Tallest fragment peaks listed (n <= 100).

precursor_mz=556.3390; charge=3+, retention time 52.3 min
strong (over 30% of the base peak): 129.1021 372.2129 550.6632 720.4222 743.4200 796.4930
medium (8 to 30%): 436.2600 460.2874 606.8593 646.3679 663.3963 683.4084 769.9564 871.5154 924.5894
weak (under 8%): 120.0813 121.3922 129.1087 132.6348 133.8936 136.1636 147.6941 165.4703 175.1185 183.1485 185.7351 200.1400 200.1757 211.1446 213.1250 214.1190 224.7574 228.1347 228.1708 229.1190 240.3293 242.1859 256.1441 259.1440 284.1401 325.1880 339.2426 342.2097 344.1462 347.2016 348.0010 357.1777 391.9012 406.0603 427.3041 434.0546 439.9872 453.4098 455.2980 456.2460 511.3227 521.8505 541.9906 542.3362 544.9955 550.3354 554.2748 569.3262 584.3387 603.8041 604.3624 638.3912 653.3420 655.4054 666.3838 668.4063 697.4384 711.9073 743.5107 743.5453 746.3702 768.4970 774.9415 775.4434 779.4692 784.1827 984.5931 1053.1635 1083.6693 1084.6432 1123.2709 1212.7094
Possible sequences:
#1 KVNIEVLKPWIATR (confident, 99%)
Intensity explained: 74%
Cleavages seen: 12 of 13
Organism: Schizosaccharomyces pombe
Observed mass: 1665.995 Da
Stretches of unproven order: A12-T13
Assigned peaks:
mz,ion
175.1185,y1+
200.1400,NI-CO internal
200.1757,a2+
211.1446,b2-NH3+
214.1190,VN internal
228.1347,NI internal
228.1708,b2+
229.1190,EV internal
242.1859,LK internal
256.1441,PW-CO internal
284.1401,PW internal
325.1880,b3-NH3+
342.2097,b3+
347.2016,y3+
357.1777,NIE internal
372.2129,y6++
427.3041,a4+
436.2600,y7++
455.2980,b4+
456.2460,VNIE internal
460.2874,y4+
511.3227,b9++
542.3362,y9++
550.3354,p-H2O+++
550.6632,p-NH3+++
584.3387,b5+
604.3624,b10++
606.8593,y10++
646.3679,y5+
663.3963,y11++
666.3838,b6-NH3+
683.4084,b6+
711.9073,y12-NH3++
720.4222,y12++
743.4200,y6+
768.4970,a7+
769.9564,y13++
779.4692,b7-NH3+
796.4930,b7+
871.5154,y7+
924.5894,b8+
984.5931,y8+
1083.6693,y9+
1212.7094,y10+

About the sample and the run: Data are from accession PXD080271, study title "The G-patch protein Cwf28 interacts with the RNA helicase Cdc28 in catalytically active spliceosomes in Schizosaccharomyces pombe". Sample from Schizosaccharomyces pombe. Enzymatic digestion was performed using trypsin. Mass spectrometer LTQ Orbitrap Elite, fragmentation HCD.